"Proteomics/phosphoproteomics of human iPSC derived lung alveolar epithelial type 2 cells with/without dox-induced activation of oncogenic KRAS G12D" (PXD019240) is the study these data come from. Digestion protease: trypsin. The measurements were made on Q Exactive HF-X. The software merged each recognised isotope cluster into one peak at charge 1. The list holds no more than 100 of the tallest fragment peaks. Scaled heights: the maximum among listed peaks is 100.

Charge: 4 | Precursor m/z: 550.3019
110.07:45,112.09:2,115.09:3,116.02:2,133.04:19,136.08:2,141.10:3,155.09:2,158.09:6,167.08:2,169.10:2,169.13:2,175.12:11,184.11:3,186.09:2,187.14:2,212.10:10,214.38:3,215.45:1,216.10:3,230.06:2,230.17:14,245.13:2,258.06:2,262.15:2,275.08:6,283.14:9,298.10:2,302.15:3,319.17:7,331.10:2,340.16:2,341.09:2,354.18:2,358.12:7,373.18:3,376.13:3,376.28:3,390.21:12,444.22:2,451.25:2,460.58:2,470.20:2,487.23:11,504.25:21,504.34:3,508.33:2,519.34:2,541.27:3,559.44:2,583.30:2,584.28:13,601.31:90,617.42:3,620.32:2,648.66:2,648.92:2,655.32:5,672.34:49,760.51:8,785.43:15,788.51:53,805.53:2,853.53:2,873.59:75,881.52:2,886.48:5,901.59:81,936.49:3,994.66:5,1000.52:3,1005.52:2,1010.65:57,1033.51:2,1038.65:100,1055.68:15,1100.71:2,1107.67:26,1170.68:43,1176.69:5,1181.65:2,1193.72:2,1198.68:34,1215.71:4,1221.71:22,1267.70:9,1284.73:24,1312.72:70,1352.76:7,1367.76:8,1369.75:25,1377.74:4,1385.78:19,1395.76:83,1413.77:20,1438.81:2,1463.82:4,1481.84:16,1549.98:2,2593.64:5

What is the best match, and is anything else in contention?
[+229.1629]-K[+229.1629]SNIHC[+57.0215]NTIAPNAGSR - 99%

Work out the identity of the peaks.
1038.65 [b(5)], 601.31 [y(6)], 1395.76 [b(8)-H2O], 901.59 [b(4)], 873.59 [a(4)], 1312.72 [b(7)], 1010.65 [a(5)], 788.51 [b(3)], 672.34 [y(7)], 110.07 [H immonium], 1170.68 [a(6)], 1198.68 [b(6)], 1284.73 [a(7)], 504.25 [y(5)], 1413.77 [b(8)], 1385.78 [a(8)], 133.04 [C(cam) immonium], 785.43 [y(8)], 230.17 [tag ion], 584.28 [y(6)-NH3], 390.21 [y(4)], 175.12 [y(1)], 487.23 [y(5)-NH3], 212.10 [internal PN], 283.14 [internal APN], 760.51 [a(3)], 358.12 [internal C[+57.0215]NT-H2O], 319.17 [y(3)], 275.08 [internal C[+57.0215]N], 158.09 [y(1)-NH3], 655.32 [y(7)-NH3], 886.48 [y(9)], 1000.52 [y(10)], 373.18 [y(4)-NH3], 376.13 [internal C[+57.0215]NT], 141.10 [internal AP-CO], 302.15 [y(3)-NH3], 184.11 [internal PN-CO], 216.10 [internal NT], 112.09 [R-NH3 immonium], 559.44 [a(1)], 298.10 [internal HC[+57.0215]], 245.13 [y(2)-NH3], 354.18 [internal APNA], 186.09 [internal NA], 340.16 [internal PNAG], 169.10 [internal AP], 1181.65 [b(6)-NH3], 583.30 [y(6)-H2O], 262.15 [y(2)]

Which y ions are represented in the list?
y1, y2, y3, y4, y5, y6, y7, y8, y9 and y10.

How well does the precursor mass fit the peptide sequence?
The m/z should be 550.3021 in theory, so the error is -0.3 ppm.